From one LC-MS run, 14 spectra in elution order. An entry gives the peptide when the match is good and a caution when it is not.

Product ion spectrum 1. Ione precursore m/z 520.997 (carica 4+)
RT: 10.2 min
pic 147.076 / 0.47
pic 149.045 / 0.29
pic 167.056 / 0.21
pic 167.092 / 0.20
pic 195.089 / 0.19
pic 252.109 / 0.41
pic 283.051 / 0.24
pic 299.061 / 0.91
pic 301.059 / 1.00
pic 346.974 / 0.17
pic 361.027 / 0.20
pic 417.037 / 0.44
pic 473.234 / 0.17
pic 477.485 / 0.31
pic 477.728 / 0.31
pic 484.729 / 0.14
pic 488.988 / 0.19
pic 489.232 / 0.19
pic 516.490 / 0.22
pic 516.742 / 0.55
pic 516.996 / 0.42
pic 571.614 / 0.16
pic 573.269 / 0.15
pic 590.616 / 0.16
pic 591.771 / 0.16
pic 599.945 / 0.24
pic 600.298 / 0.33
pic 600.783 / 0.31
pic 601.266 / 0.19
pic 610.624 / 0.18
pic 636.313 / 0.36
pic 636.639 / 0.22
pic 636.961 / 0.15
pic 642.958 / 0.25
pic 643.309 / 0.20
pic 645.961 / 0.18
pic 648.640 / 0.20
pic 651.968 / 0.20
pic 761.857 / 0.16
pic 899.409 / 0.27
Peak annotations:
147.076  y1
252.109  b2
489.232  y12+++
516.490  precursor-H2O++++
516.742  precursor-NH3++++
516.996  precursor-NH3++++ 13C
591.771  y10-H2O++
599.945  b16+++
610.624  y16+++
643.309  b11-H2O++
648.640  y17+++
761.857  y13++
899.409  b16++
Matches:
#1 HNLGHGHKHERDQGHGHQ | 90%
Mods: none; Formula: C85H125N37O26; Protein: Kininogen-1 (KNG1, P01042); Residues the ladder does not order: L3-H5, H7-G16

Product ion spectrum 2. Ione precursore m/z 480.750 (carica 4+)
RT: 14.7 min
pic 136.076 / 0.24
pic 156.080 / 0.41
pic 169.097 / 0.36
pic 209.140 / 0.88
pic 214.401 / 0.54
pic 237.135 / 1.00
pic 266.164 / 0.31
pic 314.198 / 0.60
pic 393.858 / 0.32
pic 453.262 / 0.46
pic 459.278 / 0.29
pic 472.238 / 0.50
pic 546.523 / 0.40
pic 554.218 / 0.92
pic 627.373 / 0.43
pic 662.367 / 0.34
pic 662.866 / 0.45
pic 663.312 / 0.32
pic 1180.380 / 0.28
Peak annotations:
169.097  int. PA
209.140  a2
237.135  b2
266.164  int. HK
314.198  y6++
393.858  b10+++
459.278  y4
554.218  b5
627.373  y6
Matches:
#1 HVSDDMKTHKNPALKAQ | 90%
Mods: none; Formula: C81H134N26O26S; Protein: Adenylyl cyclase-associated protein 1 (CAP1, Q01518); Residues the ladder does not order: H1-V2, S3-D5, M6-K10, P12-A13, L14-Q17

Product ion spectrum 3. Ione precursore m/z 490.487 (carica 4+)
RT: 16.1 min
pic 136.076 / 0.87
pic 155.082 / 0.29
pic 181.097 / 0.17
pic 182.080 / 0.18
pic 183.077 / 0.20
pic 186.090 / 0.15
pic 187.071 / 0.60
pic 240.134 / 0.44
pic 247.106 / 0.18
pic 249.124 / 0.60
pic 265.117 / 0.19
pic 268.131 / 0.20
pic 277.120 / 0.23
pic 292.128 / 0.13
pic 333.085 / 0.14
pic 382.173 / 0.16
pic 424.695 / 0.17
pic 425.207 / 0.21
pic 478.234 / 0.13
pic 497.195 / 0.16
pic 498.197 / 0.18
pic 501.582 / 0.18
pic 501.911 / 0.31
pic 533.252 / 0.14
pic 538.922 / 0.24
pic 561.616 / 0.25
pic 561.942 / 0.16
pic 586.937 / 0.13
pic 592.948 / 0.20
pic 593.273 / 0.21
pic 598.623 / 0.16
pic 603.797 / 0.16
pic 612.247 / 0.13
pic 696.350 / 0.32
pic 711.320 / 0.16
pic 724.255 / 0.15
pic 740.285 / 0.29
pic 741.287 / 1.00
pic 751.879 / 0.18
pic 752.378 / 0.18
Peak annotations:
136.076  imm(Y)
182.080  y1
249.124  a2
268.131  y4-H2O++
277.120  b2
424.695  y7++
425.207  y3
561.616  y14+++
561.942  y14+++ 13C
593.273  b15+++
603.797  y10++
696.350  y12++
711.320  y6
751.879  y13-NH3++
752.378  y13-NH3++ 13C
Matches:
#1 FEYQGKTEKHASQKDY | 90%
Mods: none; Formula: C87H127N23O29; Protein: Src substrate cortactin (CTTN, Q14247); Residues the ladder does not order: F1-E2, Y3-Q4, G5-K6, T7-K9, A11-Q13, K14-D15

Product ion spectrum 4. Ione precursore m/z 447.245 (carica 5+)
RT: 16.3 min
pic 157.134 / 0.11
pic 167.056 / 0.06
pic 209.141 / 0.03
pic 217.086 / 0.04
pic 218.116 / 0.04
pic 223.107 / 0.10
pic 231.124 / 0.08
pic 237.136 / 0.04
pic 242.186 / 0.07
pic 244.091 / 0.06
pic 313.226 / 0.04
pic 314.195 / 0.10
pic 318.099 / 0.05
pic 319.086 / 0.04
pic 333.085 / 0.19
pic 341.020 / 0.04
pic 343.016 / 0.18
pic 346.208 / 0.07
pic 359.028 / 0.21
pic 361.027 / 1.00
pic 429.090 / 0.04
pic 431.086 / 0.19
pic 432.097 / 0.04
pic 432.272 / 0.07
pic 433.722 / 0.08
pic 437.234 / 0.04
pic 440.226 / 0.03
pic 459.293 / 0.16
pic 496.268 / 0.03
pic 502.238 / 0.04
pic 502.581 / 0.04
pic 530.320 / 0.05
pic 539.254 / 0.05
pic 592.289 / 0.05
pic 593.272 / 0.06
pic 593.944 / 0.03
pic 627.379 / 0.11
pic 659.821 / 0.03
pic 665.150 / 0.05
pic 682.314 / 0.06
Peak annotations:
157.134  a2
218.116  y2
313.226  b3
314.195  y6++
346.208  y3
432.272  b4-H2O
433.722  b8++
459.293  y4
530.320  y5
627.379  y6
Matches:
#1 ALKHVSDDMKTHKNPALKAQ | 90%
Mods: none; Formula: C96H162N30O29S; Protein: Adenylyl cyclase-associated protein 1 (CAP1, Q01518); Residues the ladder does not order: A1-K3, H4-D8, M9-N14, A19-Q20

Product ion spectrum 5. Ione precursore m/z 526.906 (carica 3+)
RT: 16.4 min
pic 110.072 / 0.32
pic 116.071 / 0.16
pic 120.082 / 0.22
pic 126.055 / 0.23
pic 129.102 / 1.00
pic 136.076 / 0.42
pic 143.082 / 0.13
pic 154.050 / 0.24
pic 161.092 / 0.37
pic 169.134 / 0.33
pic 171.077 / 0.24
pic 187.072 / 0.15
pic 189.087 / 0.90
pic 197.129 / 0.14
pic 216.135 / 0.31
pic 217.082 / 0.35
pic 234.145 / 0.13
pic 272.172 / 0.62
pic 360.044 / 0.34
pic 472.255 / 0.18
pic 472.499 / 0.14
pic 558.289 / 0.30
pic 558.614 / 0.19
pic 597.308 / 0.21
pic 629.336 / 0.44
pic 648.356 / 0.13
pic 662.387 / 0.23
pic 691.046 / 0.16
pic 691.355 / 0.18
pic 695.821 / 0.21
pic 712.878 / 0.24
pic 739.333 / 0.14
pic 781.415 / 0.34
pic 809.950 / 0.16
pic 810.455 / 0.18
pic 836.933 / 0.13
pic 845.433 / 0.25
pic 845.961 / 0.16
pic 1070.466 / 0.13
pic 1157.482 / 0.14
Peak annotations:
120.082  imm(F)
136.076  imm(Y)
161.092  y3++
171.077  b2-H2O
189.087  b2
216.135  y2-H2O
234.145  y2
695.821  y12++
739.333  y13++
Matches:
#1 TSYNRGDSTFESKS | 90%
Mods: none; Formula: C65H99N19O27; Protein: Fibrinogen alpha chain (FGA, P02671); Residues the ladder does not order: Y3-E11, K13-S14

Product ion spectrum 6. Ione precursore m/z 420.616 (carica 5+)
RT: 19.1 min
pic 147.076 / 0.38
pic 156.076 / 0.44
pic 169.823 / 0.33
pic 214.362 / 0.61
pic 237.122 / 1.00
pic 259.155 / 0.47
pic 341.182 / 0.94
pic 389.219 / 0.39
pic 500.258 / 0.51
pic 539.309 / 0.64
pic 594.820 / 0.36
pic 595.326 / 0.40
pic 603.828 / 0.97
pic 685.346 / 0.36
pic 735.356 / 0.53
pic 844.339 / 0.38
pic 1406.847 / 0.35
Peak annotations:
147.076  y1
341.182  y3
500.258  b4
539.309  y9++
594.820  y10-H2O++
595.326  y10-H2O++ 13C
603.828  y10++
Matches:
#1 TRNQETYETLKHEKPPQ | 90%
Mods: none; Formula: C90H143N27O31; Protein: High affinity immunoglobulin epsilon receptor subunit gamma (FCER1G, P30273); Residues the ladder does not order: T1-Q4, E5-Y7, T9-K14

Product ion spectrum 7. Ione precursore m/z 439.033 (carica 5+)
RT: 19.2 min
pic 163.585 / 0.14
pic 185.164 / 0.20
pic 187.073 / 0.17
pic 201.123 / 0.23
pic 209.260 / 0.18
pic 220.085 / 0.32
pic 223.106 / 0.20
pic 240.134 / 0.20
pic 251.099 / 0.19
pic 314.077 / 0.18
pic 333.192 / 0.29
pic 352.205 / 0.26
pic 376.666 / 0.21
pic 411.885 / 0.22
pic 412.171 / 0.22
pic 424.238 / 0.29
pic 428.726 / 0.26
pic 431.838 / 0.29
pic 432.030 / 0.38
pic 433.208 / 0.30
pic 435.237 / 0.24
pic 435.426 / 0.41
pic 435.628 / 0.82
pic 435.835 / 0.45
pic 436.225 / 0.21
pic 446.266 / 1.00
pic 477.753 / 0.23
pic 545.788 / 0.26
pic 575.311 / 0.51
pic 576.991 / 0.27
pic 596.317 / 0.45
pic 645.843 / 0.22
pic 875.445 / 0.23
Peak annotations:
201.123  int. VT
333.192  y3
352.205  y6++
435.426  precursor-H2O^5
435.628  precursor-NH3^5
435.835  precursor-NH3^5 13C
446.266  y4
545.788  y10++
575.311  y5
596.317  y11++
645.843  y12++
875.445  y8
Matches:
#1 EYHTEKLVTSKGDKELRTG | 90%
Mods: none; Formula: C94H155N27O33; Protein: Fibrinogen alpha chain (FGA, P02671); Residues the ladder does not order: E1-L7, S10-K11, G12-D13, R17-G19

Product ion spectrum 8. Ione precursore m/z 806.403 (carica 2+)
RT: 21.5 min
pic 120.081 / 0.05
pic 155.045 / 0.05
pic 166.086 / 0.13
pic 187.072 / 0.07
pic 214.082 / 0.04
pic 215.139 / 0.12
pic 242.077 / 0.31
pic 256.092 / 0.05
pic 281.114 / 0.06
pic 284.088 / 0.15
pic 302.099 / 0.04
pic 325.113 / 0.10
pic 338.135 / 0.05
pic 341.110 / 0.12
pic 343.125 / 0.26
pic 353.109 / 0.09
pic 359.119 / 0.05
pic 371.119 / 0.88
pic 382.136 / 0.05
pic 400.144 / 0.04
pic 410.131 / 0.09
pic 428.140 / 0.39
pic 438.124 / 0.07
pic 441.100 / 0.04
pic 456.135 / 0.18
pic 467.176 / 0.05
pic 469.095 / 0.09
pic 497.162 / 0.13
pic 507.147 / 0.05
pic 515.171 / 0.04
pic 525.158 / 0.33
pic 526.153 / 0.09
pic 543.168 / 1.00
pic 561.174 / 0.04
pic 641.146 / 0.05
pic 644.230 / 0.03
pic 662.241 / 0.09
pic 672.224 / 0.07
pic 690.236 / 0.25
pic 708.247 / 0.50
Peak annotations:
215.139  y2
Matches:
#1 DLQAQSKGNPEQTPV | 60%

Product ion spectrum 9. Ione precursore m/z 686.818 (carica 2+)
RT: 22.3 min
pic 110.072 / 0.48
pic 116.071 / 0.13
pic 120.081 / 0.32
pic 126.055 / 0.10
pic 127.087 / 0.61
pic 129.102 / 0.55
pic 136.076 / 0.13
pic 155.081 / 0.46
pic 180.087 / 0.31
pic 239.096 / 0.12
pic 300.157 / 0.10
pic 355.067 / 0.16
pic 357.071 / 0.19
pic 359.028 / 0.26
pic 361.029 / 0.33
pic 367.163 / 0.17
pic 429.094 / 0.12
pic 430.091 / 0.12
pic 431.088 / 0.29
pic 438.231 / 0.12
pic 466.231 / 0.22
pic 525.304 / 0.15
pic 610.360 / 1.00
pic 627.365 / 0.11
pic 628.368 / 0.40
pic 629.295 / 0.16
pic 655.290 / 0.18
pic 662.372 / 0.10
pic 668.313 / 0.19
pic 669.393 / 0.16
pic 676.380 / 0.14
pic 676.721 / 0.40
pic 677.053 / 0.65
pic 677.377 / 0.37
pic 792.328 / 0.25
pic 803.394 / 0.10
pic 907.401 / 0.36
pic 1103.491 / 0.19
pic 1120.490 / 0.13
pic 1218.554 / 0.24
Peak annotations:
110.072  imm(H)
116.071  y1
127.087  a2
136.076  imm(Y)
155.081  b2
367.163  b4
438.231  a5
466.231  b5
629.295  b12++
655.290  int. PDHAAY
907.401  y8
1103.491  y10-H2O
1120.490  b11
1218.554  y11
Matches:
#1 GPPDVPDHAAYHP | 90%
Mods: none; Formula: C62H85N17O19; Protein: Inter-alpha-trypsin inhibitor heavy chain H4 (ITIH4, Q14624); Residues the ladder does not order: G1-P2, P3-D4, P6-Y11

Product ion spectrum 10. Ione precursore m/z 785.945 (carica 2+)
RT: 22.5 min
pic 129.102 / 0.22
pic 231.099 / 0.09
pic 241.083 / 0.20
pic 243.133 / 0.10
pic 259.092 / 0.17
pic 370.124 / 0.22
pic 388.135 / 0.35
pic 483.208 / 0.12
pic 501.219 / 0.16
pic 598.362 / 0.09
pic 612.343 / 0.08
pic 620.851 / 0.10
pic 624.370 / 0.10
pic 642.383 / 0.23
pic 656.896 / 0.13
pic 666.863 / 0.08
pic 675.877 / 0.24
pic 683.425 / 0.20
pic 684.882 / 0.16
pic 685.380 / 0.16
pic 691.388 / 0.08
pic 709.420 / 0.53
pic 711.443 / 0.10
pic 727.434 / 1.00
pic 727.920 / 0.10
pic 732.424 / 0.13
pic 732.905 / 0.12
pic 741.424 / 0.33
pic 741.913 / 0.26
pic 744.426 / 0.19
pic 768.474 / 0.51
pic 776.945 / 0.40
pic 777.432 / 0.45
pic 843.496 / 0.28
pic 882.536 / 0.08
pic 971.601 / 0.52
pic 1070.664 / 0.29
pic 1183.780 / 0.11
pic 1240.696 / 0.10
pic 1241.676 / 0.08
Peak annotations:
231.099  a2
241.083  b2-H2O
243.133  int. EL
259.092  b2
370.124  b3-H2O
388.135  b3
483.208  b4-H2O
501.219  b4
612.343  b10-NH3++
620.851  b10++
656.896  y11++
675.877  b11-H2O++
684.882  b11++
685.380  b11++ 13C
727.434  y6-NH3
732.424  b12-H2O++
732.905  b12-NH3++
741.424  b12++
741.913  b12++ 13C
744.426  y6
776.945  precursor-H2O++
777.432  precursor-NH3++
843.496  y7
971.601  y8
1070.664  y9
1183.780  y10
1240.696  b10
Matches:
#1 EEELVKVREKQLA | 99%
Mods: none; Formula: C68H119N19O23; Protein: Myosin-9 (MYH9, P35579); Residues the ladder does not order: R8-K10

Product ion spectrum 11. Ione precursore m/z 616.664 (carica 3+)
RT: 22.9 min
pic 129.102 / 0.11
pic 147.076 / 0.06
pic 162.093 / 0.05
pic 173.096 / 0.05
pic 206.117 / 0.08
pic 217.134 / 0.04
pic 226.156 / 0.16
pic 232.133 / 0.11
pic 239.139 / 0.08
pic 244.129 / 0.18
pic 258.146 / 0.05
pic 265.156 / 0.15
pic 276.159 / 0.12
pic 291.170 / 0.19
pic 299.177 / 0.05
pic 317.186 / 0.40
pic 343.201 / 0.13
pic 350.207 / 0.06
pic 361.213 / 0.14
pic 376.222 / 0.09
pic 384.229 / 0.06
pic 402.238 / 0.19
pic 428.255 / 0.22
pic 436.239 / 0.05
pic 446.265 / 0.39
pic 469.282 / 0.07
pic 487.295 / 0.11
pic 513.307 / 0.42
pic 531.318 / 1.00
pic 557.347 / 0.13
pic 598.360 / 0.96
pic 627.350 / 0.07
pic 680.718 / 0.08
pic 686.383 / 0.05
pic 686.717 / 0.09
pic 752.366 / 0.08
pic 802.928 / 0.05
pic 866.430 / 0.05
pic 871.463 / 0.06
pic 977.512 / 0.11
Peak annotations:
147.076  y1
244.129  y2
436.239  y8++
627.350  y6
752.366  b8
802.928  b16++
871.463  y8
977.512  b10
Matches:
#1 [-17.0265]-QSGPVRSGPKPFSAPKPQ | 90%
Mods: cyclisation to pyroglutamate on the N-terminus; Formula: C83H130N24O24; Protein: Adenylyl cyclase-associated protein 1 (CAP1, Q01518); Residues the ladder does not order: Q1-G8, P9-K10, P11-F12, S13-K16

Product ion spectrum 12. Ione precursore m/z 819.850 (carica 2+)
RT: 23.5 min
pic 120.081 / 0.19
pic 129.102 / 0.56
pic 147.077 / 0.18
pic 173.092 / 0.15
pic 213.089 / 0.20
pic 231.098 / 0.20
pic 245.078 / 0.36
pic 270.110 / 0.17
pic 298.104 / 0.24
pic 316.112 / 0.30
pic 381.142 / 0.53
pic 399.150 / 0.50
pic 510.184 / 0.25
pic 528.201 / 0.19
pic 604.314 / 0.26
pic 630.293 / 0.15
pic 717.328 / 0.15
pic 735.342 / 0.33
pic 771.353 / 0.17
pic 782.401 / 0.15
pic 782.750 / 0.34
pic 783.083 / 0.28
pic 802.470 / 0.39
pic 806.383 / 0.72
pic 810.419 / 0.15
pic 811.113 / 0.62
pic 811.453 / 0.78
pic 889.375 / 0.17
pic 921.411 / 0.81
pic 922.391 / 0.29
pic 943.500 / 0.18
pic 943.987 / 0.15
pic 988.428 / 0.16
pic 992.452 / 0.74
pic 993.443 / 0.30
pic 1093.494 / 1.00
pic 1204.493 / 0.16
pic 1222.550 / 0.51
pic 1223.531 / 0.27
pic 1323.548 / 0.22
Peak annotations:
173.092  int. AT
213.089  int. TE-H2O
231.098  int. TE
245.078  b2
298.104  b3-H2O
316.112  b3
399.150  b4-H2O
528.201  b5-H2O
604.314  y5
717.328  y6-H2O
735.342  y6
806.383  y7
921.411  y8
992.452  y9
993.443  y9 13C
1093.494  y10
1204.493  y11-H2O
1222.550  y11
1323.548  y12
Matches:
#1 EDATETADAMNREVS | 99%
Mods: none; Formula: C63H103N19O30S; Protein: Myosin-9 (MYH9, P35579); Residues the ladder does not order: E1-D2, N11-S15

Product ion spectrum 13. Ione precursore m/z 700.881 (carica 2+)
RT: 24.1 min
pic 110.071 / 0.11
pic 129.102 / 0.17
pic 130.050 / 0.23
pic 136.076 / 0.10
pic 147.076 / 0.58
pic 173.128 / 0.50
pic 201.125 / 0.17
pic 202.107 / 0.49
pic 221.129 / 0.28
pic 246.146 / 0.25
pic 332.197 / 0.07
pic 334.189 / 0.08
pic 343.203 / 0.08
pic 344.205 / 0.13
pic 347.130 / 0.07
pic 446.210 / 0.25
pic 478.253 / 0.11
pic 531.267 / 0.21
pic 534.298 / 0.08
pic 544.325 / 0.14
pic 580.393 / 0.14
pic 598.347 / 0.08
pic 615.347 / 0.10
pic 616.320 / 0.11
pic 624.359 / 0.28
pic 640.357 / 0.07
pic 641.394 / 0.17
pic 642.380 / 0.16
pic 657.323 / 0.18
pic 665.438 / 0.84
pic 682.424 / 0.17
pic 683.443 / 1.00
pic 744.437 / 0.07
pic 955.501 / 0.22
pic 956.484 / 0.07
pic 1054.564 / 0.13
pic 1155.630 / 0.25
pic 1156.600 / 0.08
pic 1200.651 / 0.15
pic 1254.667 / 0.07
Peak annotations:
110.071  imm(H)
130.050  y1-NH3
147.076  y1
173.128  a2
201.125  b2
246.146  y2
334.189  int. PVH
534.298  b5
544.325  int. PVHPL
657.323  y6
744.437  b7
1155.630  b11
1200.651  y11
1254.667  b12
Matches:
#1 TVPVHPLPQGEVQ | 90%
Mods: none; Formula: C63H101N17O19; Protein: Actin-binding protein WASF1 (WASF1, Q92558); Residues the ladder does not order: T1-V2, P3-H5, P6-L7, P8-E11

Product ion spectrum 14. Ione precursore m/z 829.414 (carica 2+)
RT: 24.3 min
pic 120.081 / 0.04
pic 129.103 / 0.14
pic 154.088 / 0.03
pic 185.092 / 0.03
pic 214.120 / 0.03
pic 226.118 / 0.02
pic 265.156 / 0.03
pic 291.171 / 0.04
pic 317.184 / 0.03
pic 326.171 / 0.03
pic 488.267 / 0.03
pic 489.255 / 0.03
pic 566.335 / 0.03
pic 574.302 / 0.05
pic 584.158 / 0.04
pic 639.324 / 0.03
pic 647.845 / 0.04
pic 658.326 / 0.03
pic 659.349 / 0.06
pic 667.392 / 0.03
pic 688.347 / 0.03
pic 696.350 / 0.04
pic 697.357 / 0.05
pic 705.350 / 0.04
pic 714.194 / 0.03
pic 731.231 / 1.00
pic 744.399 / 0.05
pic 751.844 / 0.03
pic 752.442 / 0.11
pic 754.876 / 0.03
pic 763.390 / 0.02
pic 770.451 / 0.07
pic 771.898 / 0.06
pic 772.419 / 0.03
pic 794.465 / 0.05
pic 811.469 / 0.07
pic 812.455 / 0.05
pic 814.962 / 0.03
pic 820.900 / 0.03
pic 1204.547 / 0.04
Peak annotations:
185.092  a2
326.171  b3
639.324  b11-H2O++
658.326  y11-NH3++
696.350  b6
705.350  b12++
754.876  b13++
763.390  y13-NH3++
771.898  y13++
820.900  precursor-NH3++
1204.547  y10
Matches:
#1 DPLKNQDEINKNVM | 90%
Mods: none; Formula: C69H116N20O25S; Protein: Protein TFG (TFG, Q92734); Residues the ladder does not order: P2-L3, N5-Q6, D7-N12

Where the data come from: The sample material stems from Homo sapiens. Healthy donors gave serum before a meal and 3, 5, 7 and 9 h after a meal to follow how microbiota-derived (non-human) peptides in the bloodstream change over time after food intake. Serum peptidomes were searched against a combined human and human-microbiota protein database. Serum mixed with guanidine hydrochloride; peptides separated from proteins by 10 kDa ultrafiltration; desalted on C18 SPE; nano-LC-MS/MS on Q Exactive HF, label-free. Conditions of this sample: material: blood serum; clinical group: healthy; extract: endogenous peptides (below 10 kDa ultrafiltrate, C18 desalted). Keep in mind that nobody digested this sample with a protease before measuring it. For these measurements the instrument was Q Exactive HF.